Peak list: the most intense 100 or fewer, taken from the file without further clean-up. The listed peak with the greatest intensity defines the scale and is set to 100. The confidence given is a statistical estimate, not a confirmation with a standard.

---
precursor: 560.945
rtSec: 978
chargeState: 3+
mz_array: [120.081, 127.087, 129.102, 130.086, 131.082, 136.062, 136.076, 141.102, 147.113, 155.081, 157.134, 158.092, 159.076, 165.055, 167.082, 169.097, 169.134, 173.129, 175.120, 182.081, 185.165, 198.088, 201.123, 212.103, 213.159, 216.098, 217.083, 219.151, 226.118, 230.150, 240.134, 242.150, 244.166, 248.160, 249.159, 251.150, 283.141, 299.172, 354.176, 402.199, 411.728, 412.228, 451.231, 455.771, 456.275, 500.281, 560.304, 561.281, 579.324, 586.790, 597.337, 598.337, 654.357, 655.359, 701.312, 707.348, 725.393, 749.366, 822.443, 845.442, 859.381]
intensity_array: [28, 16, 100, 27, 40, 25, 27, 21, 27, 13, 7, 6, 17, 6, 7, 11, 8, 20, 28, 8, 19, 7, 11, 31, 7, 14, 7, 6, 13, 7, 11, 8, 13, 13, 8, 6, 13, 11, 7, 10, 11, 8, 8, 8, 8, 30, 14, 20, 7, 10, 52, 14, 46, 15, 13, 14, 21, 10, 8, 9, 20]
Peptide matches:
#1 SAKDEVDGGPAGPPGGAAK (90%)
Molecular formula: C70H113N21O27
Calculated monoisotopic mass: 1679.8115 Da
Bond coverage: 8 of 18
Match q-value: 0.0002
Protein: Cell cycle control protein 50A (Tmem30a, Q8VEK0)
Residues: 6-24
Species: Mus musculus
Order not shown by the fragments: S1-A2, K3-D4, E5-G9, P14-A18
Fragment assignments: 129.10: y1-H2O; 130.09: y1-NH3; 131.08: a2; 147.11: y1; 159.08: b2; 201.12: y2-NH3; 212.10: int. GGP; 226.12: int. GPA; 283.14: int. GGPA; 299.17: y7++; 354.18: int. PGGAA; 402.20: b4; 411.73: y10++; 412.23: y10++ isotope; 451.23: int. PPGGAA; 500.28: y6; 597.34: y7; 598.34: y7 isotope; 654.36: y8; 655.36: y8 isotope; 725.39: y9; 822.44: y10; 859.38: b9

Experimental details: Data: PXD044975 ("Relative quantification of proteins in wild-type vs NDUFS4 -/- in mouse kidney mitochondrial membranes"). Sample organism: Mus musculus. Recorded for this sample: material: kidney mitochondrial membranes; genotype: wild type; health: healthy; time: age 4-5 weeks. Peptides were produced with trypsin as the protease. Fragmentation by HCD; spectra measured on Q Exactive HF.